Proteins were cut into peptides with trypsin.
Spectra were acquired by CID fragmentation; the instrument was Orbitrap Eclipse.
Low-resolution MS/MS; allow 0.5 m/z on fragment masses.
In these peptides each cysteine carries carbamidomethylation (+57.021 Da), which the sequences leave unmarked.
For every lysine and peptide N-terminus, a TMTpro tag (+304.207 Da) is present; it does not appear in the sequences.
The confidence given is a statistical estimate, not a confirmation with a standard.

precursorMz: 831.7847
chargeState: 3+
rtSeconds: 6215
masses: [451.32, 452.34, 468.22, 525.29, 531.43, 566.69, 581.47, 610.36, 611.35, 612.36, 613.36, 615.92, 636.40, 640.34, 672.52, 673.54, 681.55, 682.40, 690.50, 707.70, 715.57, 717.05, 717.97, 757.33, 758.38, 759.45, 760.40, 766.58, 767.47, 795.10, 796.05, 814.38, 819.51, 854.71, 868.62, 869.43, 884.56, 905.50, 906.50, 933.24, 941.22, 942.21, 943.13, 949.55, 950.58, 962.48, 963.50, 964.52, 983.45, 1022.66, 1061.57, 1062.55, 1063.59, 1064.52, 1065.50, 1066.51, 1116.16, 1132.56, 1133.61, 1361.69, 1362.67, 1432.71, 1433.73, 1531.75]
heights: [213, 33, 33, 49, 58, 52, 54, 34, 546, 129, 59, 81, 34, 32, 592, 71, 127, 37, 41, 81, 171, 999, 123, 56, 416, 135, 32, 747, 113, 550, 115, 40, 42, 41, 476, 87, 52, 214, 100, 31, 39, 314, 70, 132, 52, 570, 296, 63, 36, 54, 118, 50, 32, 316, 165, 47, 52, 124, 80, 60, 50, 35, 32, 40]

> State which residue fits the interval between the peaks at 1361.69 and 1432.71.
Spacing 71.02 -> alanine (A), residue mass 71.04.

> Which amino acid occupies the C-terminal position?
Lysine, i.e. K.

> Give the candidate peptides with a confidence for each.
MSIAELDPSIAVGFFCK, 99%

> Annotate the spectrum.
451.32 -> y1, 452.34 -> y1 isotope, 531.43 -> y6 2+, 581.47 -> b8 2+, 611.35 -> y2, 612.36 -> y2 isotope, 615.92 -> b9-H2O 2+, 636.40 -> b3, 672.52 -> b10-H2O 2+, 681.55 -> b10 2+, 715.57 -> y10 2+, 717.05 -> b11 2+, 758.38 -> y3, 759.45 -> y3 isotope, 766.58 -> b12 2+, 795.10 -> b13 2+, 868.62 -> b14 2+, 905.50 -> y4, 906.50 -> y4 isotope, 942.21 -> b15 2+, 949.55 -> b6, 950.58 -> b6 isotope, 962.48 -> y5, 963.50 -> y5 isotope, 1061.57 -> y6, 1062.55 -> y6 isotope, 1064.52 -> b7, 1065.50 -> b7 isotope, 1132.56 -> y7, 1133.61 -> y7 isotope, 1361.69 -> b10, 1362.67 -> b10 isotope, 1432.71 -> b11, 1433.73 -> b11 isotope, 1531.75 -> b12

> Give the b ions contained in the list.
b3, b6, b7, b8, b10, b11, b12, b13, b14 and b15.

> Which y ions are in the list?
y1, y2, y3, y4, y5, y6, y7 and y10.

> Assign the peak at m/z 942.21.
The identity of the m/z 942.21 peak is b15 2+: the first 15 residues (MSIAELDPSIAVGFF), charge 2+.

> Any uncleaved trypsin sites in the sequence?
There are none.